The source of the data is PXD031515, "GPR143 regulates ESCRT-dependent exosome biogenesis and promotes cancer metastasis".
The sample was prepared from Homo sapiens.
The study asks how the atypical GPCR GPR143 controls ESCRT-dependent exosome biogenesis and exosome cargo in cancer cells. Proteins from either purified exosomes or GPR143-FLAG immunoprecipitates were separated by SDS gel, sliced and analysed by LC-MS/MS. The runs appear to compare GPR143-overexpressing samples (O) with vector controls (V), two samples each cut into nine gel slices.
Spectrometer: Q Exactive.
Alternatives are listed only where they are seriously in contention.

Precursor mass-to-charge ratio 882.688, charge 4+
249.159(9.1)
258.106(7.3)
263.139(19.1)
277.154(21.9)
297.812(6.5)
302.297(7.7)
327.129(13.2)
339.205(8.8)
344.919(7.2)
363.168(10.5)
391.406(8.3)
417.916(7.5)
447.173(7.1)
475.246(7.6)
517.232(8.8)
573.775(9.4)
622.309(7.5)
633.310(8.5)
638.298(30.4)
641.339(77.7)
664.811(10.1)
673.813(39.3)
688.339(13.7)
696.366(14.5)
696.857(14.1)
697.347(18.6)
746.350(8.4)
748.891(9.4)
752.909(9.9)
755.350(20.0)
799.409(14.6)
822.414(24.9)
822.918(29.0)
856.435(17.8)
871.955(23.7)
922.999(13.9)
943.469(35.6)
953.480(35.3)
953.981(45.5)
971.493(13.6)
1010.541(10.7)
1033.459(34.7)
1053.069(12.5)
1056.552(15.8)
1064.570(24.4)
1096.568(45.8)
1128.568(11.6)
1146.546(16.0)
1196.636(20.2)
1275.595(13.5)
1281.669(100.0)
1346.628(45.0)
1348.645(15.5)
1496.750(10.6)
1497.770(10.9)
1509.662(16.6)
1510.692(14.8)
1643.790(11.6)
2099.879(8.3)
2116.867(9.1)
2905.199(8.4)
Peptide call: KGC(+57.02)QLTTEDLEAYIYVFSQPGALSGPINHYR (99%)
Share of listed intensity explained: 75%
Bonds covered: 16 of 30
Protein match: Epoxide hydrolase 4 (EPHX4, Q8IUS5)
Neutral mass: 3526.723 Da
Fragment annotation: 249.159: internal-YI-CO, 263.139: internal-YV, 277.154: internal-YI, 339.205: internal-PGAL, 363.168: internal-FSQ, 447.173: internal-TTED, 475.246: y3, 517.232: b9 2+, 573.775: b10 2+, 638.298: b11 2+, 641.339: y12 2+, 664.811: b12-H2O 2+, 673.813: b12 2+, 688.339: b6, 696.366: y13-H2O 2+, 696.857: y13-NH3 2+, 697.347: y13-NH3 2+ isotope, 746.350: b13-H2O 2+, 748.891: y14 2+, 755.350: b13 2+, 799.409: y6, 822.414: y15 2+, 822.918: y15 2+ isotope, 856.435: y7, 871.955: y16 2+, 943.469: y8, 953.480: y17 2+, 953.981: y17 2+ isotope, 1033.459: b9, 1056.552: y9, 1146.546: b10, 1275.595: b11, 1281.669: y12, 1346.628: b12, 1496.750: y14, 1497.770: y14 isotope, 1509.662: b13, 1643.790: y15